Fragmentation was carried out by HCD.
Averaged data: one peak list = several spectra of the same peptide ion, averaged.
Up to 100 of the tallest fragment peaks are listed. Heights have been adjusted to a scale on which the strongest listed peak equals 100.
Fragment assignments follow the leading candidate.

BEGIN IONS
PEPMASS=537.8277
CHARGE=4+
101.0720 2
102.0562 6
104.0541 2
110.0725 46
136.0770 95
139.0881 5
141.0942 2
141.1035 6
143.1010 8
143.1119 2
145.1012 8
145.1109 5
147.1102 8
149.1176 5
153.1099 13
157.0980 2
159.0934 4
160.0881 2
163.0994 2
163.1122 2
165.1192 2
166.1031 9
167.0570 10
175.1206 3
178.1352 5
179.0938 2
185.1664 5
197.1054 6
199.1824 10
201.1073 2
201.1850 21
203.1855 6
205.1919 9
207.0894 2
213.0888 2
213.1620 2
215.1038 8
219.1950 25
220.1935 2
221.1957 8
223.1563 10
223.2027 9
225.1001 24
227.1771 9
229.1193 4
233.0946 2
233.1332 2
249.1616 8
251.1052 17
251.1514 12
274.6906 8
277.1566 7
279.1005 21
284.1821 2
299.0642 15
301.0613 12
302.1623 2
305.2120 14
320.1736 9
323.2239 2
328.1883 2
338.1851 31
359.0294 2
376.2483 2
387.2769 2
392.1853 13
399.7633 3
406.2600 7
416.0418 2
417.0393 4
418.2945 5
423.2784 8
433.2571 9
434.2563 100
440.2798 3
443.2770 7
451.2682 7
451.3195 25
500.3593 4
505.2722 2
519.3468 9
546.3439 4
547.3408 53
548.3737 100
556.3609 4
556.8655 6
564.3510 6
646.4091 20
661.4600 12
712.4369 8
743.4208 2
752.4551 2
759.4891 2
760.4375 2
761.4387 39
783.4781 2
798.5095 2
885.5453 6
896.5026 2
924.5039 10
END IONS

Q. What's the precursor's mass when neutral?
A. By the relation M = (m/z − 1.00728) × 4, M is 2147.282 Da.

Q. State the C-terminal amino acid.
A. Lysine, written K.

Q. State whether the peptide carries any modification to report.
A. Yes, this peptide has an iTRAQ 8-plex tag on the N-terminus and an iTRAQ 8-plex tag on K13.

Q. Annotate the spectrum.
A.
imm(E): 102.0562
imm(H): 110.0725
imm(Y): 136.0770
IV-CO internal: 185.1664
SH-CO internal: 197.1054
LL-CO internal: 199.1824
SH-H2O internal: 207.0894
IV internal: 213.1620
VD internal: 215.1038
HL-CO internal: 223.1563
SH internal: 225.1001
LL internal: 227.1771
YL-CO internal: 249.1616
DY-CO internal: 251.1052
HL internal: 251.1514
y2^2: 274.6906
YL internal: 277.1566
DY internal: 279.1005
intact tag: 305.2120
LSH-H2O internal: 320.1736
IVD internal: 328.1883
LSH internal: 338.1851
DYL internal: 392.1853
y4^2: 399.7633
a1: 406.2600
b1: 434.2563
y5^2: 443.2770
LLSH internal: 451.2682
y1: 451.3195
DYLL internal: 505.2722
a2: 519.3468
b2: 547.3408
y2: 548.3737
y7^2: 556.3609
y7^2+i: 556.8655
b3: 646.4091
y3: 661.4600
b4-H2O: 743.4208
b4: 761.4387
y4: 798.5095
y5: 885.5453
a5: 896.5026
b5: 924.5039

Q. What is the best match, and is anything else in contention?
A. [+304.2054]-EIVDYLLLSHLPK[+304.2054] (confidence 0.99)

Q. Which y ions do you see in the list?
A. y1, y2, y3, y4, y5 and y7.

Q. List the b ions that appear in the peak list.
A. b1, b2, b3, b4 and b5.